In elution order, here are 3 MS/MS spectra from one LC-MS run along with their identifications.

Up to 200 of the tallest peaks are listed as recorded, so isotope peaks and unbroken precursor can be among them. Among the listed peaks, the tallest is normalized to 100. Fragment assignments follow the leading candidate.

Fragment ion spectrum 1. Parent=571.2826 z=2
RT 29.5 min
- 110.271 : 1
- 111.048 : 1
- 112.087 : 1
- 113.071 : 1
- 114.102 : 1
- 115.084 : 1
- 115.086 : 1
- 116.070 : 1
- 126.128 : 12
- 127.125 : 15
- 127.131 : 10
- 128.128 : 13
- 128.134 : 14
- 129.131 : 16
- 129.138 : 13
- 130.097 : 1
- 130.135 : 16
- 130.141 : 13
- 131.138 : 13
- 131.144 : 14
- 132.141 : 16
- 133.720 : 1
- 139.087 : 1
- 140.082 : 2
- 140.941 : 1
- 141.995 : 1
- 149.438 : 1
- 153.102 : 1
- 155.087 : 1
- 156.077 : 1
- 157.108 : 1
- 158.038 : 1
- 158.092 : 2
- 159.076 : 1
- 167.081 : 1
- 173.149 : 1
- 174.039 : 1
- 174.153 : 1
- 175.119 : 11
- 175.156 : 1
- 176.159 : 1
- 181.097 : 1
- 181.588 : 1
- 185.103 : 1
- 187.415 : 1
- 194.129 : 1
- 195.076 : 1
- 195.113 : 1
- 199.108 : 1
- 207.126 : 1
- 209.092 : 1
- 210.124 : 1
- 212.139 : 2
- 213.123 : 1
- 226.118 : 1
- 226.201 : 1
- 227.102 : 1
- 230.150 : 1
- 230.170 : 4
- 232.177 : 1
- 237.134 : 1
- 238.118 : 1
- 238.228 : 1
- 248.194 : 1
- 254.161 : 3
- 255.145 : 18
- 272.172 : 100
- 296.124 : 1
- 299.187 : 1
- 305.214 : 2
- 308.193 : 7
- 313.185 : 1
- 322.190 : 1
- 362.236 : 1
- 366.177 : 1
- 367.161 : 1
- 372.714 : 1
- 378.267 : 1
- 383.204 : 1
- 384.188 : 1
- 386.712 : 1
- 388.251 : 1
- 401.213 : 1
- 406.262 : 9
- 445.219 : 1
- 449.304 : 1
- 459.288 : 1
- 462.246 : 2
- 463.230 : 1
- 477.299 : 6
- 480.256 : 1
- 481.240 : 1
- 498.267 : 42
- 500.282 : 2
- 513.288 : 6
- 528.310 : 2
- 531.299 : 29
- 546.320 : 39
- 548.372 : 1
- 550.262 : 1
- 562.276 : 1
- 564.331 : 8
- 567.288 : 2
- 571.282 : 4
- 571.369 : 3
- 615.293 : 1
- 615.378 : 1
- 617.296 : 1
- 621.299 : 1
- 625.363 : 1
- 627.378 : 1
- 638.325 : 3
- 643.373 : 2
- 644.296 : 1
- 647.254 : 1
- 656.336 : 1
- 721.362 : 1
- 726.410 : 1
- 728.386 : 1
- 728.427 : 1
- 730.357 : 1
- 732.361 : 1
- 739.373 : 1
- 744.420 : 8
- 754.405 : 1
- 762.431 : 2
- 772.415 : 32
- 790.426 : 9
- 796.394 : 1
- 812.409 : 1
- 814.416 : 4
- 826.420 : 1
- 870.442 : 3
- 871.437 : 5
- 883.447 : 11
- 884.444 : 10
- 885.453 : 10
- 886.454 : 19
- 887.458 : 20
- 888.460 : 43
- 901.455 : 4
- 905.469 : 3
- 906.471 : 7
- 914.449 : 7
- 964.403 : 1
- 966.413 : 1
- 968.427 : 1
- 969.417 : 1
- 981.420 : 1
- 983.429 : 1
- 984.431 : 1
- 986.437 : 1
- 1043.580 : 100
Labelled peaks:
175.119 → y1
272.172 → y2
401.213 → y3
498.267 → y4
406.262 → b1
477.299 → b2
644.296 → b3
157.108 → y1-H2O
158.092 → y1-NH3
254.161 → y2-H2O
255.145 → y2-NH3
383.204 → y3-H2O
384.188 → y3-NH3
480.256 → y4-H2O
481.240 → y4-NH3
567.288 → y5-H3PO4
647.254 → y5-H2O
638.325 → y6-H3PO4
459.288 → b2-H2O
546.320 → b3-H3PO4
643.373 → b4-H3PO4
772.415 → b5-H3PO4
378.267 → a1
449.304 → a2
562.276 → p-H2O^2
571.282 → p^2
199.108 → PE-CO internal
209.092 → PE-H2O internal
227.102 → PE internal
112.087 → Imm-R-NH3
305.214 → whole tag
126.128 → reporter
127.125 → reporter
127.131 → reporter
128.128 → reporter
128.134 → reporter
129.131 → reporter
129.138 → reporter
130.135 → reporter
130.141 → reporter
131.138 → reporter
131.144 → reporter
132.141 → reporter
Rank 1: (+304.21)-TAS(+79.97)PEPR - firm, 99%
Organism: Mus musculus

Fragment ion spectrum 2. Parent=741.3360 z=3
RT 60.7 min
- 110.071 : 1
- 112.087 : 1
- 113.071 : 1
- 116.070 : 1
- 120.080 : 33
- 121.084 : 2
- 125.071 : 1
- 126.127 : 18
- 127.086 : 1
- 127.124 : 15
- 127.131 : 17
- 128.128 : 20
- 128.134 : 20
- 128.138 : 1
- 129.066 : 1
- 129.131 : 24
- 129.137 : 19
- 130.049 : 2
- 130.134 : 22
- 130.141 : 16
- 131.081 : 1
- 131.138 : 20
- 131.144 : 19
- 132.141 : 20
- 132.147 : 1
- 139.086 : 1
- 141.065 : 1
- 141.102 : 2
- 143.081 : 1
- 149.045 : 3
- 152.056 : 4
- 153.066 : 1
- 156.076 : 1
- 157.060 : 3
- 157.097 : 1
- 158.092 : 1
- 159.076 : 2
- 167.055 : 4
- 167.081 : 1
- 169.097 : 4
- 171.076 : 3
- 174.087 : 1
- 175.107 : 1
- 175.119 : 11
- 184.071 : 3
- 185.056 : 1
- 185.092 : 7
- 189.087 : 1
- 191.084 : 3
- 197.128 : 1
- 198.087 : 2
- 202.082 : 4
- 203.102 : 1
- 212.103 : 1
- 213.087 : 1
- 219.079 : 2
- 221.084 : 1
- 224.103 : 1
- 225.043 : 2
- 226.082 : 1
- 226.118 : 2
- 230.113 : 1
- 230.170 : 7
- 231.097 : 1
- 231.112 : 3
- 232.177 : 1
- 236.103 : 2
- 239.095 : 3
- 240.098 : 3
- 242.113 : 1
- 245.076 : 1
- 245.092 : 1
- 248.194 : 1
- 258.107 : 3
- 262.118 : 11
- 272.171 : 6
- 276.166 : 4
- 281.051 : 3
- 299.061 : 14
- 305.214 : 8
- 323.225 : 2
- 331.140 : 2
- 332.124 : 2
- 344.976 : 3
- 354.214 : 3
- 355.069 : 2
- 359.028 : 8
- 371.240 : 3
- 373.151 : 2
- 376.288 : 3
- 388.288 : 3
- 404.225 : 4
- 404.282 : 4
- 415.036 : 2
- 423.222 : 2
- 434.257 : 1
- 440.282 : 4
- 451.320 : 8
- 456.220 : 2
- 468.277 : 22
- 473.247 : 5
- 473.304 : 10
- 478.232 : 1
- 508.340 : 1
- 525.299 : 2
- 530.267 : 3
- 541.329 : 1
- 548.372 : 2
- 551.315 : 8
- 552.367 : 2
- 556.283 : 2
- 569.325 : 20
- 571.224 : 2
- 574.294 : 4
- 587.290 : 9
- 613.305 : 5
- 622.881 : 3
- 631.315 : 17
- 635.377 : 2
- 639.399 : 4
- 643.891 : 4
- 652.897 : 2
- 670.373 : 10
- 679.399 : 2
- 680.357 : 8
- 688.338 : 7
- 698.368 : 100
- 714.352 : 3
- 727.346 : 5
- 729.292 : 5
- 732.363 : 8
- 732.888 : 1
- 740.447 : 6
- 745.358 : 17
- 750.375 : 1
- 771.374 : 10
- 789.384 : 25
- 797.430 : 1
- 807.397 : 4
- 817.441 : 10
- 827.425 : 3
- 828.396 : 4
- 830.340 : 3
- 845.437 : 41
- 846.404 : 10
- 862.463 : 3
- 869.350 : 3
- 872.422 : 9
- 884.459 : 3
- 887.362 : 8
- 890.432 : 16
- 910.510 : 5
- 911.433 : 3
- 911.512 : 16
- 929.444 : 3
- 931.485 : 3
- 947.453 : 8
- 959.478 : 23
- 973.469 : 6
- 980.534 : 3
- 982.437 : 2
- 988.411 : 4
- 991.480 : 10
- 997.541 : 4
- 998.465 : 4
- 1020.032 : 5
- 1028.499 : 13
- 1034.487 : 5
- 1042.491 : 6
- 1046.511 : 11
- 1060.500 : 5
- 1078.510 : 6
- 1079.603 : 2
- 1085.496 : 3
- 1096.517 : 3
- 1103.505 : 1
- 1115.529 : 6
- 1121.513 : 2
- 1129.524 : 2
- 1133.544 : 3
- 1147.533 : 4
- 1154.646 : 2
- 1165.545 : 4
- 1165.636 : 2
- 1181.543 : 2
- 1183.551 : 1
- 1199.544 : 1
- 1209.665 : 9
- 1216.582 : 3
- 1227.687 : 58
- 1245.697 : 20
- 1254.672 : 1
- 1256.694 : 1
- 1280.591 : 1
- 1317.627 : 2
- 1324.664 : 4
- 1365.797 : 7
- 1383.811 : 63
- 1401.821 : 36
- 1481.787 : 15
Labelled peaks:
175.119 → y1
276.166 → y2
404.225 → y3
571.224 → y4
729.292 → y6
830.340 → y7
887.362 → y8
988.411 → y9
468.277 → b1
569.325 → b2
698.368 → b3
845.437 → b4
959.478 → b5
1046.511 → b6
1133.544 → b7
158.092 → y1-NH3
473.247 → y4-H3PO4
574.294 → y5-H3PO4
631.315 → y6-H3PO4
732.363 → y7-H3PO4
789.384 → y8-H3PO4
869.350 → y8-H2O
890.432 → y9-H3PO4
991.480 → y10-H3PO4
1078.510 → y11-H3PO4
1165.545 → y12-H3PO4
551.315 → b2-H2O
680.357 → b3-H2O
827.425 → b4-H2O
1028.499 → b6-H2O
1115.529 → b7-H2O
1216.582 → b8-H2O
1317.627 → b9-H2O
440.282 → a1
541.329 → a2
670.373 → a3
817.441 → a4
931.485 → a5
131.081 → TG-CO internal
141.065 → TG-H2O internal
159.076 → TG internal
171.076 → ST-H2O internal
174.087 → NS-CO internal
175.107 → TT-CO internal
184.071 → NS-H2O internal
185.092 → TT-H2O internal
189.087 → ST internal
202.082 → NS internal
203.102 → TT internal
212.103 → QT-H2O internal
213.087 → TE-H2O internal
230.113 → QT internal
231.097 → TE internal
262.118 → FN internal
112.087 → Imm-R-NH3
120.080 → Imm-F
305.214 → whole tag
126.127 → reporter
127.124 → reporter
127.131 → reporter
128.128 → reporter
128.134 → reporter
128.138 → reporter
129.131 → reporter
129.137 → reporter
130.134 → reporter
130.141 → reporter
131.138 → reporter
131.144 → reporter
132.141 → reporter
132.147 → reporter
121.084 → Imm-F M+1
Rank 1: (+304.21)-YTEFNSSTTGTGTS(+79.97)QTR - good, 95%
Organism: Mus musculus

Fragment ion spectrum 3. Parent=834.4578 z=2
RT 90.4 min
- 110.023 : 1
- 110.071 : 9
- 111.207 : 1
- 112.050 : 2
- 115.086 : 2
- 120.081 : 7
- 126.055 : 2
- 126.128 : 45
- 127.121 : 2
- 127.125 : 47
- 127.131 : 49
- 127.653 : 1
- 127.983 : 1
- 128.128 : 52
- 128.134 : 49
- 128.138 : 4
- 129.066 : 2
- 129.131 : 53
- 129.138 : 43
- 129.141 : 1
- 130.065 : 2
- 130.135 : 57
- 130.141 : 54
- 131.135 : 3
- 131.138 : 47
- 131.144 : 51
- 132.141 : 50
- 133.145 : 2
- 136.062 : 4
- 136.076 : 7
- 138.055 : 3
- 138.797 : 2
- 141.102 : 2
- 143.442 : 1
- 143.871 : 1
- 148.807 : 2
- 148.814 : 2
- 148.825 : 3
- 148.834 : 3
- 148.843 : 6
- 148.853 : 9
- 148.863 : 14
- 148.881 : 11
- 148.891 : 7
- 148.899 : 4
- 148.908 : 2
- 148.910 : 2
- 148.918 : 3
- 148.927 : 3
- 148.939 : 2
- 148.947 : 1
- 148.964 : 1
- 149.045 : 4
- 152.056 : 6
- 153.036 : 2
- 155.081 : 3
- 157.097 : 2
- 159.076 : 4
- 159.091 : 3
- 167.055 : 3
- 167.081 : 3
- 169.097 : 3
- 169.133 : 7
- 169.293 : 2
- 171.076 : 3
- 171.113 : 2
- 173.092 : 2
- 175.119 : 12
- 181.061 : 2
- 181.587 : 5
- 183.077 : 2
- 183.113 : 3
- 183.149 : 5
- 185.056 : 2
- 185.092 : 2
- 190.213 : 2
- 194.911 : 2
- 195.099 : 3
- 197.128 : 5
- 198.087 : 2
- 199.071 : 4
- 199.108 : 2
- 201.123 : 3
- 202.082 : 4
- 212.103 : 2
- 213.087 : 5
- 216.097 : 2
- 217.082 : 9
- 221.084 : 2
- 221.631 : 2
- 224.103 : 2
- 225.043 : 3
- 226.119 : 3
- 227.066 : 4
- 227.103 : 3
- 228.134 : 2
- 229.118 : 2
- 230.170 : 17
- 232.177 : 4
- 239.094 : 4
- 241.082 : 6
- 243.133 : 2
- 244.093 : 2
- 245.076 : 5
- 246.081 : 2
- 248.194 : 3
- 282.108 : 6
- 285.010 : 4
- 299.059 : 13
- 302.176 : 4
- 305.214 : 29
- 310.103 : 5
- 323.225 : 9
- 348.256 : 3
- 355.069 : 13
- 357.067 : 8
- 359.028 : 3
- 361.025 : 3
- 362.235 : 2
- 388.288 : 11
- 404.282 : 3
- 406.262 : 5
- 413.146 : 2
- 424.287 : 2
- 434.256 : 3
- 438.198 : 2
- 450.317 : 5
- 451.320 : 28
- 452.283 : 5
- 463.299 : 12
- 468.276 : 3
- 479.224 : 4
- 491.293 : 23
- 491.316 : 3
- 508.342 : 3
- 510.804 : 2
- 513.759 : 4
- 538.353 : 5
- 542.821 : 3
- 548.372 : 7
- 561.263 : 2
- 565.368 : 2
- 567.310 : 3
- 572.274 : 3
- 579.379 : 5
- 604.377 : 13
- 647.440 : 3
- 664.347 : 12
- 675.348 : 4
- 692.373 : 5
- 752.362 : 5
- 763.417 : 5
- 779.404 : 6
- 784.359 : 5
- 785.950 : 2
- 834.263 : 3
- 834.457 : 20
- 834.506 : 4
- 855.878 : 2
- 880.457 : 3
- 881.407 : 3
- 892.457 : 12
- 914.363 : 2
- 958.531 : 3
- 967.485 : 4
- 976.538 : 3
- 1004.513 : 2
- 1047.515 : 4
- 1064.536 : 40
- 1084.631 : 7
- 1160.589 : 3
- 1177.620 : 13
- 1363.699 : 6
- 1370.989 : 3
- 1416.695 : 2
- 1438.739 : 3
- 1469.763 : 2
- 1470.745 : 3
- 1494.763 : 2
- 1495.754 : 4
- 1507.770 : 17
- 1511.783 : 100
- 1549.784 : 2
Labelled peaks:
175.119 → y1
692.373 → y6
779.404 → y7
880.457 → y8
967.485 → y9
1064.536 → y10
1177.620 → y11
491.293 → b1
604.377 → b2
976.538 → b6
479.224 → y4-NH3
675.348 → y6-NH3
1047.515 → y10-NH3
1160.589 → y11-NH3
958.531 → b6-H2O
463.299 → a1
834.457 → p^2
136.076 → Imm-Y
159.091 → Imm-W
305.214 → whole tag
126.128 → reporter
127.121 → reporter
127.125 → reporter
127.131 → reporter
128.128 → reporter
128.134 → reporter
128.138 → reporter
129.131 → reporter
129.138 → reporter
129.141 → reporter
130.135 → reporter
130.141 → reporter
131.135 → reporter
131.138 → reporter
131.144 → reporter
132.141 → reporter
133.145 → reporter
Rank 1: (+304.21)-WLPSTSPVTGYR - firm, 99%
Organism: Mus musculus

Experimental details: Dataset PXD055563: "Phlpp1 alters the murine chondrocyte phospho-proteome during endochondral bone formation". The sample was obtained from Mus musculus. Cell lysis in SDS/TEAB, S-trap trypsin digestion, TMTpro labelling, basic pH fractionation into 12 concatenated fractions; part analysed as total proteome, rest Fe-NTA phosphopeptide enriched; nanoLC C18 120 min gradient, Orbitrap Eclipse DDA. Sample conditions: material: chondrocytes; extract: phosphopeptide enriched (Fe-NTA); fraction: 05. The peptides result from digestion with trypsin.